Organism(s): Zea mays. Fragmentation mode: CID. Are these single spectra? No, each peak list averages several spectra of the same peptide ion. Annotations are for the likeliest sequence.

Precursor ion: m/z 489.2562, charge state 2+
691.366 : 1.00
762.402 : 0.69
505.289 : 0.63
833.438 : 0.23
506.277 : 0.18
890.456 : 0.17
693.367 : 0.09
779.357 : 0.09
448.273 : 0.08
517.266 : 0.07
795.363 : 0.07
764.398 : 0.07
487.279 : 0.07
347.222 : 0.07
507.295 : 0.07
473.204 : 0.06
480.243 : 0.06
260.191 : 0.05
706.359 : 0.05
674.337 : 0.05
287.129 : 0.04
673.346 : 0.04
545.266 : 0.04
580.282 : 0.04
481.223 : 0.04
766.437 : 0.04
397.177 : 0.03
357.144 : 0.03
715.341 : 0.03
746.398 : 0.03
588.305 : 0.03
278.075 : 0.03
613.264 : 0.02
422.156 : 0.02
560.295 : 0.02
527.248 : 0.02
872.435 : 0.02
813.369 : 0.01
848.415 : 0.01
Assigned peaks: y6 at 691.366 | y7 at 762.402 | y5 at 505.289 | y8 at 833.438 | y9 at 890.456 | y4 at 448.273 | y5-H2O at 487.279 | y3 at 347.222 | b5 at 473.204 | prec-H2O^2 at 480.243 | y2 at 260.191 | y6-NH3 at 674.337 | b4 at 287.129 | y6-H2O at 673.346 | b7-H2O at 613.264 | b9-H2O at 813.369
Peptide call: SGAAWGTSLK
Confidence in the match: secure
Other candidates: nothing close
Mods: none; Molecular formula: C43H68N12O14; Matched intensity: 75%; Bond coverage: 8 of 9; From protein: Eukaryotic translation initiation factor isoform 4E-2 (O81482)